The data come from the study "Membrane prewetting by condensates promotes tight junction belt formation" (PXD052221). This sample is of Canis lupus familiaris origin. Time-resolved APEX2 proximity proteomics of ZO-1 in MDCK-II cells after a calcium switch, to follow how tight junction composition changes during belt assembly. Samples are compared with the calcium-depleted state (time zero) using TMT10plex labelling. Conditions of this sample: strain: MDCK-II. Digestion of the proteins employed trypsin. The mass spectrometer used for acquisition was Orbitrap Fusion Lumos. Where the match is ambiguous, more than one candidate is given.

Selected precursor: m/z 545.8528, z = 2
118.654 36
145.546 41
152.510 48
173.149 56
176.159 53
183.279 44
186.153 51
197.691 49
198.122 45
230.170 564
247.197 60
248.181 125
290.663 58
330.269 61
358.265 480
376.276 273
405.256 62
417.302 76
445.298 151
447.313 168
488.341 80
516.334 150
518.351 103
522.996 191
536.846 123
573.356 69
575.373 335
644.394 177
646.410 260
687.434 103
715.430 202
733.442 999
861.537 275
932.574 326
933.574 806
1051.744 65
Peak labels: y1 +K[TMT6plex] at 376.276, y2 +A at 447.313, y3 +A at 518.351, y4 +G at 575.373, y5 +A at 646.410, y6 +S at 733.442, b1 +[TMT6plex]-K at 358.265, b2 +S at 445.298, b3 +A at 516.334, b4 +G at 573.356, b5 +A at 644.394, b6 +A at 715.430, a1 at 330.269, a2 at 417.302, a3 at 488.341, a6 at 687.434, precursor-H2O++ at 536.846, whole tag at 230.170
Sequences that fit:
* [TMT6plex]-KSAGAAK[TMT6plex] (low, 45%)
* K[TMT6plex]SAGAAK[TMT6plex] (low, 45%)